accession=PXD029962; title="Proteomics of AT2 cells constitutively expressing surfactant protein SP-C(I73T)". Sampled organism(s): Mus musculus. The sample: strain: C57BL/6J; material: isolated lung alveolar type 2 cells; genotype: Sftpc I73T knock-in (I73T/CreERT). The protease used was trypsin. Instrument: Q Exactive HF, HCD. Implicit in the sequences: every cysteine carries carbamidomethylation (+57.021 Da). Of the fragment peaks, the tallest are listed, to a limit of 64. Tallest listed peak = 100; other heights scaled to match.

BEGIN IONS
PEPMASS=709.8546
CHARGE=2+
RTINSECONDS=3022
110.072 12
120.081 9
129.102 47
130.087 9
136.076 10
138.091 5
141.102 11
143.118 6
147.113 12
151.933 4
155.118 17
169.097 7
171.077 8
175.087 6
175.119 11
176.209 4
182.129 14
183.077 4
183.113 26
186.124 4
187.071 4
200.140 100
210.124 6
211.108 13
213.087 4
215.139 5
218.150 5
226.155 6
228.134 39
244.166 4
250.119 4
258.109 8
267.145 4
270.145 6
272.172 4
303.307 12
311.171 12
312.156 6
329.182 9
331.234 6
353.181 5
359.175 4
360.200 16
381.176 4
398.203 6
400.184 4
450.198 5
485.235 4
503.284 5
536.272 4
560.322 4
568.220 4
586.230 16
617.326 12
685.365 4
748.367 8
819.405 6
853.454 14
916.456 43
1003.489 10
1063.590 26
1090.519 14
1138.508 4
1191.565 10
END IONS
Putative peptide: NLTSSPAMNGDLAK
Chance of being right: 99%
Also possible: n/a
Elemental formula: C58H99N17O22S; Error: +5.3 ppm; Matched intensity: 59%; Backbone bonds with an ion: 11 of 13; Taxon: Mus musculus; Precursor neutral mass: 1417.695 Da
Matched peaks: y1-H2O+ 129.102, y1-NH3+ 130.087, int PA-CO 141.102, y1+ 147.113, int PA 169.097, a2+ 200.140, b2-H2O+ 210.124, b2-NH3+ 211.108, int LT 215.139, y2+ 218.150, b2+ 228.134, b3-H2O+ 311.171, b3-NH3+ 312.156, b3+ 329.182, y3+ 331.234, b4-H2O+ 398.203, int NGDL 400.184, b5-H2O+ 485.235, y5+ 503.284, int PAMNGD 586.230, y6+ 617.326, y7+ 748.367, y8+ 819.405, y9+ 916.456, y10+ 1003.489, y11+ 1090.519, y12+ 1191.565